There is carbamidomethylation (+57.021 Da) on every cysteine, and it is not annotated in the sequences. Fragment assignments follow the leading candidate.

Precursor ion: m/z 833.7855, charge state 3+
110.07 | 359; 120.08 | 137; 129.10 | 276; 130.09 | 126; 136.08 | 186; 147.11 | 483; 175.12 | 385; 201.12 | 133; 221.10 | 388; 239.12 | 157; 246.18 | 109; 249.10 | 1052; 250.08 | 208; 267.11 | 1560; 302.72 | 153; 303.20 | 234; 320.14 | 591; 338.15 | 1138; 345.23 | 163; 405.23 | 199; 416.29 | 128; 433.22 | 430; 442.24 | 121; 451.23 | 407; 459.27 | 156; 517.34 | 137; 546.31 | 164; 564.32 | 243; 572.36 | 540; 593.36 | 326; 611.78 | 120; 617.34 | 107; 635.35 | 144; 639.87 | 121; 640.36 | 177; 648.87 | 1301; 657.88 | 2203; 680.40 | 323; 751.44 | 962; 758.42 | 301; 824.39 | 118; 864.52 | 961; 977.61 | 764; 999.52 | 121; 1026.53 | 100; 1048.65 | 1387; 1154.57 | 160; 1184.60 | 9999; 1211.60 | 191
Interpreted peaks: 110.07 -> imm H | 129.10 -> y1-H2O | 130.09 -> y1-NH3 | 136.08 -> imm Y | 147.11 -> y1 | 246.18 -> y2 | 303.20 -> y3 | 320.14 -> internal-EHA-H2O | 338.15 -> internal-EHA | 416.29 -> y4 | 451.23 -> internal-EHAL | 517.34 -> y5 | 593.36 -> y11^2 | 648.87 -> y12-H2O^2 | 657.88 -> y12^2 | 680.40 -> y6 | 751.44 -> y7 | 864.52 -> y8 | 977.61 -> y9 | 1048.65 -> y10
Candidate peptides: {"(+43.01)-EAGISKNGQTREHALLAYTLGVK": "almost certain"}
Chemical formula: C108H179N33O35 | Observed mass: 2498.335 Da | Residues whose order the peaks leave open: E1-R11

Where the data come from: The sample originates from Homo sapiens. Sample details: material: saliva; clinical group: healthy; fraction: 1. Fragmentation = HCD.